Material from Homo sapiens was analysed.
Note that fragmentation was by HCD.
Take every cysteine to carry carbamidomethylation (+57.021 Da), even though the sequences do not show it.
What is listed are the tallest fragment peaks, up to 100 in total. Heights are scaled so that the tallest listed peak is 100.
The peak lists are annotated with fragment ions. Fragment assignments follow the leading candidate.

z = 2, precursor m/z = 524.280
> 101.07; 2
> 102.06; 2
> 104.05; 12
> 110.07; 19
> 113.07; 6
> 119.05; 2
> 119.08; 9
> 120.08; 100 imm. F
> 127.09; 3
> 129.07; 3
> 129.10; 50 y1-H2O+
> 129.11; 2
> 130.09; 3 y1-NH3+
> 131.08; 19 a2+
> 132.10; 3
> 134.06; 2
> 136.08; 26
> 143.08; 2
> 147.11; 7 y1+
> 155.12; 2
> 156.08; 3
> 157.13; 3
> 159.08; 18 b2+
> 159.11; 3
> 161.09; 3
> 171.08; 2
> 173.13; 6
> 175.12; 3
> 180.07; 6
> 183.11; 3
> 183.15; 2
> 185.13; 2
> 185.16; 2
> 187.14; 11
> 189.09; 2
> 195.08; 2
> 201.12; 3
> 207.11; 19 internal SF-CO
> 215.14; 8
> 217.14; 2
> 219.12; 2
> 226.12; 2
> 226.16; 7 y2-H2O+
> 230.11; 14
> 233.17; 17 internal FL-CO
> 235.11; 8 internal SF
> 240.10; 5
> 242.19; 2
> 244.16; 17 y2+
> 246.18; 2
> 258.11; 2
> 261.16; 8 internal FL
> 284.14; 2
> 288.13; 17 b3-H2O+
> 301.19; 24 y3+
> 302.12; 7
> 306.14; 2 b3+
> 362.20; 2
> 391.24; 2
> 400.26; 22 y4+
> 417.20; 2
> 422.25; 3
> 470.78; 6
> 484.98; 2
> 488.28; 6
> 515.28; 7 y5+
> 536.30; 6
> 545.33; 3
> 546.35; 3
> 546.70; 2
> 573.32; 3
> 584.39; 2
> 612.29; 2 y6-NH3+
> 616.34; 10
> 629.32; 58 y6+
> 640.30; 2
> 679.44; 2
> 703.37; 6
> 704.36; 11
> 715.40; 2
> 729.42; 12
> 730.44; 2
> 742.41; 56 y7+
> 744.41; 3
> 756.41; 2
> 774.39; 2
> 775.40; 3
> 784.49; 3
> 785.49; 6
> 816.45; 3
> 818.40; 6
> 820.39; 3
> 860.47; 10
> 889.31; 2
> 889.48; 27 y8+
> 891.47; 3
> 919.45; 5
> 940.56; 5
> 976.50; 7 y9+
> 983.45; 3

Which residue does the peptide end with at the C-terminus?
Lysine, i.e. K.

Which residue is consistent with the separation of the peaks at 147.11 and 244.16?
Measured gap 97.05 versus residue mass 97.05: a match to proline (P).

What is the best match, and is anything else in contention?
ASFLNDVGPK
Certainty: very strong, 99%

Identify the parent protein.
Craniofacial development protein 1 (CFDP1, Q9UEE9), residues 115 to 124.

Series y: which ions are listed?
y1, y2, y3, y4, y5, y6, y7, y8 and y9.

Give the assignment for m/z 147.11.
It is y1+ at m/z 147.11: the last residue (K), charge 1+.

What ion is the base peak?
The ion imm. F gives the peak at m/z 120.08; it corresponds to the immonium ion of phenylalanine.